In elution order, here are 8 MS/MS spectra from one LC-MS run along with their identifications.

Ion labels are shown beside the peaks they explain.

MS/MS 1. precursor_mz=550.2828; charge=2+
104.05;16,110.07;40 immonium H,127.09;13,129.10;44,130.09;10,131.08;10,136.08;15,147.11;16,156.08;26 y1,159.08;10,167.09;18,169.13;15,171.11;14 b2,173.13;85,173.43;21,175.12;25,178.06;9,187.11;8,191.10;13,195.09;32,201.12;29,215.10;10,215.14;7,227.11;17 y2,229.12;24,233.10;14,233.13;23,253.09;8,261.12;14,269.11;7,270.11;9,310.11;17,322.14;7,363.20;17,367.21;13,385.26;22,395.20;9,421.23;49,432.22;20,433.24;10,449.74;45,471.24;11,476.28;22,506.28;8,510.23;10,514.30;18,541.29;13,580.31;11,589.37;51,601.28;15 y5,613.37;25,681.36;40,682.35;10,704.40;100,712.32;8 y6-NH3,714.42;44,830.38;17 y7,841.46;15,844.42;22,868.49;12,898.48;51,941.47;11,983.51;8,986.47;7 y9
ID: LGVTQC[Carbamidomethyl]TIAH (strong, 85%)
Theoretical neutral mass: 1098.5492 Da; Mass error: +1.7 ppm; Peptide ends: one end was not made by the enzyme

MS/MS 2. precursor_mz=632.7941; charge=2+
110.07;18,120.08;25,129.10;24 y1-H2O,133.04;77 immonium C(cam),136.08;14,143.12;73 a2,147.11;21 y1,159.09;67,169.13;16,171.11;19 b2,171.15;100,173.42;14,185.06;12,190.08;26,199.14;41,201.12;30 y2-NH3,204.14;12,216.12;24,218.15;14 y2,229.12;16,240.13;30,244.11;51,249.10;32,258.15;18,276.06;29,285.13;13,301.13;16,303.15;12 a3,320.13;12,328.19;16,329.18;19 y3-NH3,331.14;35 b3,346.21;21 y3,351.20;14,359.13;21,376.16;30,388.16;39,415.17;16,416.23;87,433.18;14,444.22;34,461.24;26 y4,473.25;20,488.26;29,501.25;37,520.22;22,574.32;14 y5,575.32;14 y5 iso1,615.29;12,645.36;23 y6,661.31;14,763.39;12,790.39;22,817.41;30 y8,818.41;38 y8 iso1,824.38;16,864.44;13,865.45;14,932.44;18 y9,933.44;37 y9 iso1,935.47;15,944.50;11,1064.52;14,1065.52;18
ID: GLC[Carbamidomethyl]DGDALDQAK picked at isotope +2 (very strong, 99%)
Theoretical neutral mass: 1261.5609 Da

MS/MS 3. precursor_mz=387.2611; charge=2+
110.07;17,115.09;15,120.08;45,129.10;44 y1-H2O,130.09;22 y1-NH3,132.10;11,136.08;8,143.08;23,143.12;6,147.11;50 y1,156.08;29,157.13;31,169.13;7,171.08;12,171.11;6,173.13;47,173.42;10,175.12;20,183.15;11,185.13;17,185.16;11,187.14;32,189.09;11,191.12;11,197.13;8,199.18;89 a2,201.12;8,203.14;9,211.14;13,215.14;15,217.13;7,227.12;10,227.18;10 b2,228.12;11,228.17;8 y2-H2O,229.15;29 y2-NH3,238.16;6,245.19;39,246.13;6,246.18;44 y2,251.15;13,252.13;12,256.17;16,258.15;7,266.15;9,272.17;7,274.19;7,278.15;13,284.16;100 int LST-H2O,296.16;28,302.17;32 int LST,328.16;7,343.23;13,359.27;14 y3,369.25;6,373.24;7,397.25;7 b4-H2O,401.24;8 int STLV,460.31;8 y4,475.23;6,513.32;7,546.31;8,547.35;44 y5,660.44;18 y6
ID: LLSTLVK (very strong, 99%)
Theoretical neutral mass: 772.5058 Da; Mass error: +2.3 ppm; Peptide ends: one end was not made by the enzyme

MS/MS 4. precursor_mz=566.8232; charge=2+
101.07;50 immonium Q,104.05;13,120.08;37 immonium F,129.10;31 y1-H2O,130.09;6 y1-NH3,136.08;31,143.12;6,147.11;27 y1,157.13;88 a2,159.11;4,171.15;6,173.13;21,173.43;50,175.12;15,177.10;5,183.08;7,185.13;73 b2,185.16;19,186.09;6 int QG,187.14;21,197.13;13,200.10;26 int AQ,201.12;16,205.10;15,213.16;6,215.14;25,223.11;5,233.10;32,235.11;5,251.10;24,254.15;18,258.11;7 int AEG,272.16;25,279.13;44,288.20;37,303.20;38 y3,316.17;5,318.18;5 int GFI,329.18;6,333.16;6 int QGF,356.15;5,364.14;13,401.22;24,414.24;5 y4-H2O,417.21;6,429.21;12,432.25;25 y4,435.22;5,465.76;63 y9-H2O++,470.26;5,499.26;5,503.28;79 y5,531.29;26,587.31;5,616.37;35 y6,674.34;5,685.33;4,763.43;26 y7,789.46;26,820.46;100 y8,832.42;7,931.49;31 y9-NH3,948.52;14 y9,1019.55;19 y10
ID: LAQGFIAEGVK (very strong, 99%)
Theoretical neutral mass: 1131.6288 Da; Mass error: +2.7 ppm; Peptide ends: one end was not made by the enzyme

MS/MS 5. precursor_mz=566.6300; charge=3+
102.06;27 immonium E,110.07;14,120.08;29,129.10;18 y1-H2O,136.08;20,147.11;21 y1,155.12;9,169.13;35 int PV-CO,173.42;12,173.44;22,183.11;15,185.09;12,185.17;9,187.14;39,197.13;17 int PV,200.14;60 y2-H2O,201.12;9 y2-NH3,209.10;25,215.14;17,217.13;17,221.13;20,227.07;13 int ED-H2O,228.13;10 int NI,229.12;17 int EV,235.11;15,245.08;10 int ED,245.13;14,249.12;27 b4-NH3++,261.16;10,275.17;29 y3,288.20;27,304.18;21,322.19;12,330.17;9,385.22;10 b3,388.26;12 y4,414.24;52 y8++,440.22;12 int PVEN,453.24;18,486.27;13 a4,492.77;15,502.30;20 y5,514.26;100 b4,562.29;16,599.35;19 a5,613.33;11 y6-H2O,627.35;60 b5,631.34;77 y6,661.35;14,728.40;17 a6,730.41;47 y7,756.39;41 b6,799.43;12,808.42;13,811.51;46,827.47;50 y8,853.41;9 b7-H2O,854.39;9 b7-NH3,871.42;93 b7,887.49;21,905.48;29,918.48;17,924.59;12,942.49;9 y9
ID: REVELEDPVENIGAK (very strong, 99%)
Theoretical neutral mass: 1696.8632 Da; Mass error: +2.9 ppm; Peptide ends: one end was not made by the enzyme

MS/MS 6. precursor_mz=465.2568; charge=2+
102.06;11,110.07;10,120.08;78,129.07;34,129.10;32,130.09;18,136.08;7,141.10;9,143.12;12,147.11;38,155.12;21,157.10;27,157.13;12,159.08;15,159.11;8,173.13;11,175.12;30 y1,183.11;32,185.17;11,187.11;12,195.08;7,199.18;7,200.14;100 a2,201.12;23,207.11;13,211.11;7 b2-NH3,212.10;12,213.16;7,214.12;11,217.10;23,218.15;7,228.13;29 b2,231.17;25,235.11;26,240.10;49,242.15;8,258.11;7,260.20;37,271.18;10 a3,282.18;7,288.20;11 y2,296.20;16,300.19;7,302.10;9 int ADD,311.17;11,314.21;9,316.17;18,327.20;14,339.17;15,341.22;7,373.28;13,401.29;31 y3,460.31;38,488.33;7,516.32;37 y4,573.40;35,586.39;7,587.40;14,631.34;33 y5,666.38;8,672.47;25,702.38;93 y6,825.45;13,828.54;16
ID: NLADDILR (very strong, 99%)
Theoretical neutral mass: 928.4978 Da; Mass error: +1.3 ppm; Peptide ends: one end was not made by the enzyme

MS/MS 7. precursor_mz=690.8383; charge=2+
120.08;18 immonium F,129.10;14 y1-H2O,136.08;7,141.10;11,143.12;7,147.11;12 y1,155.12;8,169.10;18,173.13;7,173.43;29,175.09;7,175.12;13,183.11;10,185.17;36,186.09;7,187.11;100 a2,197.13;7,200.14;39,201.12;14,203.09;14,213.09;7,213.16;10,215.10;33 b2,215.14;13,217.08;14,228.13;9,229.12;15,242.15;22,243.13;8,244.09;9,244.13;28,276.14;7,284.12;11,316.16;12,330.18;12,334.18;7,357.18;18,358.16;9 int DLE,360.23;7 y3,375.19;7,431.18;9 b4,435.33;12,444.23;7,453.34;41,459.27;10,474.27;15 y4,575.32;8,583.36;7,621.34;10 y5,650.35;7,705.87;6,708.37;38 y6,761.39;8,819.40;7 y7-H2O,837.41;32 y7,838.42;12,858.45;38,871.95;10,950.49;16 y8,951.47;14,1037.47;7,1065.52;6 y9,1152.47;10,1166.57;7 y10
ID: DVTDLESFNNVK (very strong, 99%)
Theoretical neutral mass: 1379.6569 Da; Mass error: +3.7 ppm; Peptide ends: one end was not made by the enzyme

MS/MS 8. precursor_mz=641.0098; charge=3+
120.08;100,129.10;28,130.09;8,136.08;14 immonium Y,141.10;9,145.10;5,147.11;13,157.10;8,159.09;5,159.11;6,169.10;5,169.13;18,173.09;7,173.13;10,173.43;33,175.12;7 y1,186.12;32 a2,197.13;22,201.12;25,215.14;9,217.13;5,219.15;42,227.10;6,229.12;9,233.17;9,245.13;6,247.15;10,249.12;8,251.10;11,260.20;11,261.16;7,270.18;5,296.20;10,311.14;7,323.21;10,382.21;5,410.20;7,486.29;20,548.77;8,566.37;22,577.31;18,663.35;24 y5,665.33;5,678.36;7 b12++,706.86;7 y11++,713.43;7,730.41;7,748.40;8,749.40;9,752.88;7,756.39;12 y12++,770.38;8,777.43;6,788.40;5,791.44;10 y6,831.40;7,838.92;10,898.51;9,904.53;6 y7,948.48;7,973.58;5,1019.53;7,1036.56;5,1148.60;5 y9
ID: NVPVVTYEDIKPYIDR (strong, 95%)
Theoretical neutral mass: 1919.9993 Da; Mass error: +4.3 ppm

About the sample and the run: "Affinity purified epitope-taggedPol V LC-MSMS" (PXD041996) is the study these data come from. Taxonomy: Arabidopsis thaliana. Recorded for this sample: strain: T87 cell line; material: cultured cells; genotype: stably expressing 3xFLAG-10xHis-NRPE1 and GFP; extract: anti-FLAG affinity purified Pol V complex; medium: JPL3 medium. Digestion: trypsin. Instrument and fragmentation method: Q Exactive, HCD.